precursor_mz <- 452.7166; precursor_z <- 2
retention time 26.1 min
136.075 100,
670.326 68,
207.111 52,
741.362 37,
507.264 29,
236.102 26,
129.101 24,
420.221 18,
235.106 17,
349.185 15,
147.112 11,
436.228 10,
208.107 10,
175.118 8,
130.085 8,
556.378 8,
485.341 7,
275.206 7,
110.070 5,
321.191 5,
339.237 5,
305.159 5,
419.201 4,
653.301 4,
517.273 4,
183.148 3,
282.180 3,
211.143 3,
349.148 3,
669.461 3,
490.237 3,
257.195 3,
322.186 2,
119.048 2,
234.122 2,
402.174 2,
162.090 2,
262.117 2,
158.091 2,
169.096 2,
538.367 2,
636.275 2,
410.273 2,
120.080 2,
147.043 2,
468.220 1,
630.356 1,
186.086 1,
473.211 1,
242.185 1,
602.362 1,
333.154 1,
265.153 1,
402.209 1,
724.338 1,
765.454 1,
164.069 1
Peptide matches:
1. YAYANFR (99%)
Monoisotopic mass: 903.4239 Da
Bonds covered: 6 of 6
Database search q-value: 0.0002
Species: Flavobacterium johnsoniae
Precursor neutral mass: 903.419 Da
Residues the ladder does not order: none
Ions assigned: imm. F at 120.080, imm. Y at 136.075, y1-NH3 at 158.091, y1 at 175.118, internal AN at 186.086, a2 at 207.111, internal NF-CO at 234.122, b2 at 235.106, internal NF at 262.117, y2-NH3 at 305.159, y2 at 322.186, internal ANF at 333.154, internal YAN at 349.148, y3-NH3 at 419.201, y3 at 436.228, y4-NH3 at 490.237, y4 at 507.264, y5-NH3 at 653.301, y5 at 670.326, y6-NH3 at 724.338, y6 at 741.362

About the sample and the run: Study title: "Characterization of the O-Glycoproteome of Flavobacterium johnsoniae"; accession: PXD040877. Organism: Flavobacterium johnsoniae UW101. Cells fractionated into membrane, soluble and culture fluid; SDS-PAGE, 12 gel bands excised, in-gel trypsin digestion; label-free LC-MS/MS on Orbitrap Fusion Lumos. The sample: strain: UW101; material: soluble fraction; extract: SDS-PAGE gel bands, trypsin digest. The proteins were cleaved with trypsin. The mass spectrometer was Orbitrap Fusion Lumos.